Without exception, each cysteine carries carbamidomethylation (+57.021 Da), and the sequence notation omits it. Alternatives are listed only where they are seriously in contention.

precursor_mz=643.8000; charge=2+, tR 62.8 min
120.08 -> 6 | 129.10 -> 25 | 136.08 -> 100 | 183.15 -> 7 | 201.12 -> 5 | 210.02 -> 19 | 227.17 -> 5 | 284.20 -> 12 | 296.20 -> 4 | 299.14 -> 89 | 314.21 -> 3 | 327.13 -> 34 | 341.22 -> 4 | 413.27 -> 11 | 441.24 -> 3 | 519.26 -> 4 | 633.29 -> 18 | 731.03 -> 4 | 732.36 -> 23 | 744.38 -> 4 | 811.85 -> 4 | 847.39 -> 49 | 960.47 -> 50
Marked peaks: Y immonium (136.08); a2 (299.14); b2 (327.13); y4 (519.26); y5 (633.29); y6 (732.36); y7 (847.39); y8 (960.47)
Best hit: YYIDVNENTR (confidence 90%)
Formula: C56H83N15O20
Theoretical neutral mass: 1285.5939 Da
Precursor mass error: -6.5 ppm
Bond coverage: 5 of 9
Species: Caenorhabditis elegans
Observed mass: 1285.585 Da
Order not fixed by the main ion series: E7-R10

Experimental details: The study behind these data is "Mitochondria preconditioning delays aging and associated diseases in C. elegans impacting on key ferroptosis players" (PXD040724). The sample was sourced from Caenorhabditis elegans. About 4000 worms per sample lysed with a TissueLyser II, in-solution tryptic digestion, micro-SPE clean-up, LC-MS/MS on a Q Exactive. The proteins had been digested by trypsin. Spectra from Q Exactive.